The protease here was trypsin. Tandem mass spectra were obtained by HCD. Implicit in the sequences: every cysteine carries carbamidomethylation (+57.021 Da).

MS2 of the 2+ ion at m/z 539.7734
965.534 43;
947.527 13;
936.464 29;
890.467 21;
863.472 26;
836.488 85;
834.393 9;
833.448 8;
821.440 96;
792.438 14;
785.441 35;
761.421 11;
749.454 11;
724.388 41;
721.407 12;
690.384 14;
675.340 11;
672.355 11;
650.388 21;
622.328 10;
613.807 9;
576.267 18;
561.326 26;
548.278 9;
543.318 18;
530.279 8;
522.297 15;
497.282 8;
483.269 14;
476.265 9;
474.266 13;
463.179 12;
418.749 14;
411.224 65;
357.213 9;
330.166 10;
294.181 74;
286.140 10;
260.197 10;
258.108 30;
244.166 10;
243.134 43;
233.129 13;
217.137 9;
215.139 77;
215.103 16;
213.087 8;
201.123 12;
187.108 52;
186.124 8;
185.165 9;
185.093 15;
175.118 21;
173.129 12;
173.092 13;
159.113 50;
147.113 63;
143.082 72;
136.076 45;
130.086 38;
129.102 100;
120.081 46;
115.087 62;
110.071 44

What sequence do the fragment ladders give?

Precursor (2+) at m/z 539.7734: neutral mass 1077.532 Da.

y ladder, starting at 19.018 for water plus a proton, read from the C-terminus:
y1 147.113: +128.095 = K
y? 561.326: +414.213 = a gap, not read here
y? 724.388: +163.062 = Y
y? 821.440: +97.052 = P
y? 936.464: +115.024 = D
Last y ion to MH+: 142.08 = possibly A + A

Start at 1.007 (a proton) and follow the b series from the N-terminus:
b2 143.082: +142.075 = possibly A + A
b3 258.108: +115.026 = D

That gives [gap 142.075]DPY[gap 414.213]K; these steps do not settle the rest.

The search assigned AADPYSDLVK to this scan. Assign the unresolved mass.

The gap of 142.075 is AA, calculated 142.074.
The gap of 414.213 is SDLV, calculated 414.211.
Total: 1077.534 Da calculated, 1077.532 Da from the precursor.

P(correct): 0.99
What each peak is: 115.087 -> a2, 129.102 -> y1-H2O, 130.086 -> y1-NH3, 136.076 -> imm Y, 143.082 -> b2, 147.113 -> y1, 258.108 -> b3, 411.224 -> y7++, 463.179 -> internal DPYS, 543.318 -> y5-H2O, 561.326 -> y5, 576.267 -> internal PYSDL, 675.340 -> internal PYSDLV, 724.388 -> y6, 821.440 -> y7, 936.464 -> y8
Likely also present: IESVKLDFK [z=2] - 243.134 -> b2, 294.181 -> y2, 330.166 -> b3, 650.388 -> y5, 749.454 -> y6, 785.441 -> b7, 836.488 -> y7, 965.534 -> y8